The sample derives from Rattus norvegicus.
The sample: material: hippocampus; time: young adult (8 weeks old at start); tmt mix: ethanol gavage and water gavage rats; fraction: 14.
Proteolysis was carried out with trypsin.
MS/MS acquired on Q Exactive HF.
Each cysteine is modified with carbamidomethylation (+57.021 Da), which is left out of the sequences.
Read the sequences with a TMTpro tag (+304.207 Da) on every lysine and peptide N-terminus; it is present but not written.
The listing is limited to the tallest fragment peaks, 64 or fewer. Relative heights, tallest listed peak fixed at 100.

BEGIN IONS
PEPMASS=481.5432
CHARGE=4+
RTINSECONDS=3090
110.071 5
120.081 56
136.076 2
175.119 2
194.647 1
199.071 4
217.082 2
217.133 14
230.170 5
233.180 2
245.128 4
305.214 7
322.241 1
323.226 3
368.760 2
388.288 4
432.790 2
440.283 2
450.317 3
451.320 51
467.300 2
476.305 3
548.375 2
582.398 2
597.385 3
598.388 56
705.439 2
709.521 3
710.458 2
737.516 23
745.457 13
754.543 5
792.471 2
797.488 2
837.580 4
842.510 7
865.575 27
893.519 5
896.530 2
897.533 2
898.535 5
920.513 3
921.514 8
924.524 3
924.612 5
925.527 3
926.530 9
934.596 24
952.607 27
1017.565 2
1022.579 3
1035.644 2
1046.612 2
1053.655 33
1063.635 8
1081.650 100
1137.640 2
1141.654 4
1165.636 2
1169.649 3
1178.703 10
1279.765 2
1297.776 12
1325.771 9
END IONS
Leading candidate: KQSEPFFK, probability 99%
Elemental formula: C72[13C]21H146N14[15N]6O22; Calculated monoisotopic mass: 1922.1447 Da; Mass error: -0.5 ppm; Matched intensity: 81%; Bond coverage: 7 of 7; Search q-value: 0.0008; Species: Rattus norvegicus; Neutral mass: 1922.144 Da
Assigned peaks: 120.081 is Imm-F, 199.071 is internal-SE-H2O, 217.082 is internal-SE, 217.133 is internal-PF-CO, 245.128 is internal-PF, 305.214 is cleaved tag, 451.320 is y1, 598.388 is y2, 709.521 is a1, 737.516 is b1, 745.457 is y3, 837.580 is a2, 842.510 is y4, 865.575 is b2, 924.612 is a3, 934.596 is b3-H2O, 952.607 is b3, 1053.655 is a4, 1063.635 is b4-H2O, 1081.650 is b4, 1178.703 is b5, 1297.776 is a6, 1325.771 is b6